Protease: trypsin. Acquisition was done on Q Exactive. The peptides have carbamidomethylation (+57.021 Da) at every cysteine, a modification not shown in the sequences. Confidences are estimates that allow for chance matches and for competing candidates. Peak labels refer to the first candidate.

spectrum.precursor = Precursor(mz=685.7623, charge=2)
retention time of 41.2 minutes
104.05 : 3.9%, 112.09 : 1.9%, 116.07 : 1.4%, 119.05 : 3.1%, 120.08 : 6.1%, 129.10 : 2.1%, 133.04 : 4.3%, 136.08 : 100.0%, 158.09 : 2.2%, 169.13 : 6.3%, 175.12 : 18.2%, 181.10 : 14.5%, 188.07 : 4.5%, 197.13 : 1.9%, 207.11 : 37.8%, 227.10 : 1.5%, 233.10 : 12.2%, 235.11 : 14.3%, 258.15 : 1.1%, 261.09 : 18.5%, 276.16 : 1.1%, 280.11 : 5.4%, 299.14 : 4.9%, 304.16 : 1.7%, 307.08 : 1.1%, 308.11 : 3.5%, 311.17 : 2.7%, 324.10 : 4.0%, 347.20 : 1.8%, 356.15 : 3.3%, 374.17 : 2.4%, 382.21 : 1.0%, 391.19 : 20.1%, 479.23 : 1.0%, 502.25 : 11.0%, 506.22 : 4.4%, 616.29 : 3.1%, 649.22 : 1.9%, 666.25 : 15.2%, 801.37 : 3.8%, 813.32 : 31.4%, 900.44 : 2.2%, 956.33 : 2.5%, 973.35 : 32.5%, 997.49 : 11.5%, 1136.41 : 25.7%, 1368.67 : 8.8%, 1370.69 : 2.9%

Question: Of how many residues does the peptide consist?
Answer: Number of residues: 10.

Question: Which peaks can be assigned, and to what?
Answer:
mz,ion
175.12,y1 +R
304.16,y2 +E
391.19,y3 +S
506.22,y4 +D
666.25,y5 +C
813.32,y6 +F
973.35,y7 +C
1136.41,y8 +Y
235.11,b2 +AY
158.09,y1-NH3
374.17,y3-NH3
649.22,y5-NH3
956.33,y7-NH3
207.11,a2
280.11,int. CF-CO
308.11,int. CF
324.10,int. YC
112.09,imm. R-NH3
120.08,imm. F
133.04,imm. C(cam)
136.08,imm. Y

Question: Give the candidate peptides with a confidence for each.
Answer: AYYCFCDSER
How sure: 0.99
Likely co-fragmented peptide: MEIPVNANPEEK, charge 2, m/z 685.84; its peaks: b2 261.09, y2 276.16, y4 502.25, y5 616.29, y7 801.37, y8 900.44, y9 997.49